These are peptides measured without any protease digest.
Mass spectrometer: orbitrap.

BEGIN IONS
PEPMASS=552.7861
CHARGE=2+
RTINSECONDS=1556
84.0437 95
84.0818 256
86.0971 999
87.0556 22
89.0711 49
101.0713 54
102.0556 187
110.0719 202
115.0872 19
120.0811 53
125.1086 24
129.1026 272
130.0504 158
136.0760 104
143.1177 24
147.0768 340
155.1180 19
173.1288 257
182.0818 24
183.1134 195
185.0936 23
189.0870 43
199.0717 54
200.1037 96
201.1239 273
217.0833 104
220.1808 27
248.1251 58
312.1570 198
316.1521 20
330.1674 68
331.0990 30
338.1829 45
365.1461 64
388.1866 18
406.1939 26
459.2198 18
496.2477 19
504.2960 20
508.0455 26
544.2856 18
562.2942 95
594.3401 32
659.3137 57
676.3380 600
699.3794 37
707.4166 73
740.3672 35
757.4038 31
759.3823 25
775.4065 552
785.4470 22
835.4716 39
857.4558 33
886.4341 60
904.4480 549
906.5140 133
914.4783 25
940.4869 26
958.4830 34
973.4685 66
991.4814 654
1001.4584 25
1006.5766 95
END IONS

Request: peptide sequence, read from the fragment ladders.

The precursor is at m/z 552.7861, its charge is 2+, and its neutral mass is 1103.558 Da.

y ladder as read from the C-terminus, with water plus a proton (19.018) as the base:
y1 147.0768: +128.0590 = Q
y2 248.1251: +101.0483 = T
y4 406.1939: +158.0688 = possibly A + S, or G + T (order not shown)
y5 562.2942: +156.1003 = R
y6 676.3380: +114.0438 = N
y7 775.4065: +99.0685 = V
y8 904.4480: +129.0415 = E
y9 991.4814: +87.0334 = S
Spacing between the final y ion and MH+: 113.08 = L/I

The b series goes from the N-terminus, and its starting value is a proton (1.007):
b2 201.1239: +200.1166 = possibly L/I + S, or T + V (order not shown)
b3 330.1674: +129.0435 = E
b ion 699.3794: +369.2120 = an unread stretch
b ion 857.4558: +158.0764 = possibly A + S, or G + T (order not shown)
From the last b ion to the whole peptide (MH+, less water): 229.10 = possibly Q + T (order not shown)

These singly charged ions give only part of the sequence: LSEVNR[158.0764 Da]TQ. Leu and Ile weigh the same, so both are written L.

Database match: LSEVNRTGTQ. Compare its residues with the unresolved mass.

158.0764: TG, 158.069 by calculation
Whole peptide: calculated 1103.557 Da, measured 1103.558.

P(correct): 0.99
Assigned peaks: {"y1 +Q": 147.0768, "y2 +T": 248.1251, "y4 +TG": 406.1939, "y5 +R": 562.2942, "y6 +N": 676.3380, "y7 +V": 775.4065, "y8 +E": 904.4480, "y9 +S": 991.4814, "y9(2+)": 496.2477, "b2 +LS": 201.1239, "b3 +E": 330.1674, "b6 +VNR": 699.3794, "b8 +TG": 857.4558, "y1-NH3": 130.0504, "y4-H2O": 388.1866, "y5-H2O": 544.2856, "y6-NH3": 659.3137, "y7-H2O": 757.4038, "y8-H2O": 886.4341, "y9-H2O": 973.4685, "b2-H2O": 183.1134, "b3-H2O": 312.1570, "b9-H2O": 940.4869, "a2": 173.1288, "int SE-CO": 189.0870, "int SE-H2O": 199.0717, "int SE": 217.0833, "int SEV": 316.1521, "immonium E-H2O": 84.0437, "immonium L/I": 86.0971, "immonium N": 87.0556, "immonium Q": 101.0713, "immonium E": 102.0556}